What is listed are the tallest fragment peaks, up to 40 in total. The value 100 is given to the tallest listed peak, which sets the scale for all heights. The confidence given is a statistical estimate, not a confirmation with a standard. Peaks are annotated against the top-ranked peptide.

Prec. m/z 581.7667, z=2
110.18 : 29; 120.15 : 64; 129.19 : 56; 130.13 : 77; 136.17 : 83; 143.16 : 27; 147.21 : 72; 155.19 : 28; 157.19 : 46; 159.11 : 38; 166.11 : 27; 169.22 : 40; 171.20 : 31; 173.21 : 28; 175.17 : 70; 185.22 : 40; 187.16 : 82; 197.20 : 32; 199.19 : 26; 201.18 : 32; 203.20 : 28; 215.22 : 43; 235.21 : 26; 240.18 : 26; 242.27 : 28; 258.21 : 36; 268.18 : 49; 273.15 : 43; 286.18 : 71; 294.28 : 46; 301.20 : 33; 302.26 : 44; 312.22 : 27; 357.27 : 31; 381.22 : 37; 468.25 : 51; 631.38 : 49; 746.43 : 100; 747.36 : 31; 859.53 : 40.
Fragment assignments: 147.21 (y1 +K), 294.28 (y2 +F), 381.22 (y3 +S), 468.25 (y4 +S), 631.38 (y5 +Y), 746.43 (y6 +D), 859.53 (y7 +L), 203.20 (b2 +DS), 129.19 (y1-18), 286.18 (b3-18), 175.17 (a2), 120.15 (Imm-F), 136.17 (Imm-Y), 747.36 (y6 isotope)
Top candidate: DSTLDYSSFK, probability 99%
Molecular formula: C51H75N11O20; Mass error: -0.1 ppm; Backbone bonds with an ion: 8 of 9; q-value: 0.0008; Protein: Trifunctional enzyme subunit alpha, mitochondrial (410325, A0A7M7R7K7); Position in protein: 432-441; Taxon: Apis mellifera; Neutral mass: 1161.519 Da; Cleavage: one end was not made by the enzyme

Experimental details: The sample material stems from Apis mellifera. Protein digestion was performed with trypsin. Spectra were recorded on Orbitrap Exploris 240 using HCD fragmentation. The fragment scans are low resolution (about ±0.5 m/z).